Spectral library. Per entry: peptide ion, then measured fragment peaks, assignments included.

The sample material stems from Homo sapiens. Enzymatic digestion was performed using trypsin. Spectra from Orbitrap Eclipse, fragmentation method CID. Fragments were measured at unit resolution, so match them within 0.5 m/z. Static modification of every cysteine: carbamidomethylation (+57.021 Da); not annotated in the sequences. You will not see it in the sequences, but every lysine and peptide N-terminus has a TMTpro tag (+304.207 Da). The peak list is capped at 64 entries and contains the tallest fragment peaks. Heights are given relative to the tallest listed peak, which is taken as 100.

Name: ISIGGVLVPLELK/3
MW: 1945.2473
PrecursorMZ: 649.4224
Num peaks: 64
340.2 7
416.4 7 b6^2+
418.3 2 b1
437.3 2
443.4 3
451.3 24 y1
452.4 53 y5^2+
453.3 10
454.3 2
465.3 14
472.8 24 b7^2+
473.4 9
478.6 2
487.3 3 b2-H2O
502.0 3 y6^2+
520.8 2
522.5 70 b8^2+
523.4 5
543.8 2
548.4 2
550.4 8
551.4 2
558.4 9 y7^2+
564.4 16 y2
565.4 5 y2 13C
570.8 2
574.1 3
577.4 3
578.3 100
579.3 11
581.5 6
599.0 3
605.4 4
606.4 2
612.0 3
620.6 2
621.4 51
622.5 6
626.5 2
627.6 4
631.5 2
632.2 2
640.5 2
692.2 13 b11^2+
693.3 7
694.5 2
748.7 23 b12^2+
749.6 4
815.2 2
831.6 6 b6
832.5 2 b6 13C
860.6 2
885.6 2 y5-H2O
902.6 2
903.6 39 y5
904.6 17 y5 13C
905.6 4
917.3 2
944.6 4 b7
945.7 2 b7 13C
1002.6 2 y6
1043.7 35 b8
1044.7 18 b8 13C
1045.7 4
Probability correct: 99%